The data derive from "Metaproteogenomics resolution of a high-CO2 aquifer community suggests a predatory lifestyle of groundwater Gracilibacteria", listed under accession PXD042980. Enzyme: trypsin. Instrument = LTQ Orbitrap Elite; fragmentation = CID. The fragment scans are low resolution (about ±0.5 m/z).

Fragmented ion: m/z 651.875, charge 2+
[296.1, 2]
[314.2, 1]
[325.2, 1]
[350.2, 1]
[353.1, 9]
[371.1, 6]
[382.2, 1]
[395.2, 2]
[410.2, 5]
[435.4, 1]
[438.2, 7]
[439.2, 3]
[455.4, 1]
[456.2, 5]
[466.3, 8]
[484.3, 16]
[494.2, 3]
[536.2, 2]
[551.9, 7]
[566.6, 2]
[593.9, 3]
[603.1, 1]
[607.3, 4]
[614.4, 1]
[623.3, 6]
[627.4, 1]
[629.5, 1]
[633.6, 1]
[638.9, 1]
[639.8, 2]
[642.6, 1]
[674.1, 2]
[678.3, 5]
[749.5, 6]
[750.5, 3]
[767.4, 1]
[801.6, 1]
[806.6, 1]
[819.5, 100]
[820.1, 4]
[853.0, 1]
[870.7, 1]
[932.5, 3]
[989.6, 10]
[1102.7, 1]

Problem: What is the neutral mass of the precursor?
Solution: Applying (m/z − 1.00728) × 2 yields 1301.735 Da.

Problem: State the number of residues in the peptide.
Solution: Number of residues: 12.

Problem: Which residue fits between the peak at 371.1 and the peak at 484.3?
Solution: Measured gap 113.2 versus residue mass 113.1: a match to leucine or isoleucine (L/I).

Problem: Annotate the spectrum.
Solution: b3-H2O at 296.1, b4-H2O at 353.1, b4 at 371.1, y7++ at 410.2, a5 at 456.2, b5-H2O at 466.3, b5 at 484.3, y10++ at 551.9, y5 at 623.3, b8-H2O at 749.5, b8-H2O isotope at 750.5, b8 at 767.4, y7 at 819.5, y8 at 932.5, y9 at 989.6

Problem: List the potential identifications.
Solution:
#1 EALGLPVSTLFR 99%

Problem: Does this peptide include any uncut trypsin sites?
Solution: No.

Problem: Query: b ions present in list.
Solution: b4, b5 and b8.

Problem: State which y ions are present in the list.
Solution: y5, y7, y8, y9 and y10.

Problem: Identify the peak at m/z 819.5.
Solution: m/z 819.5 is y7: the last 7 residues (PVSTLFR), charge 1+.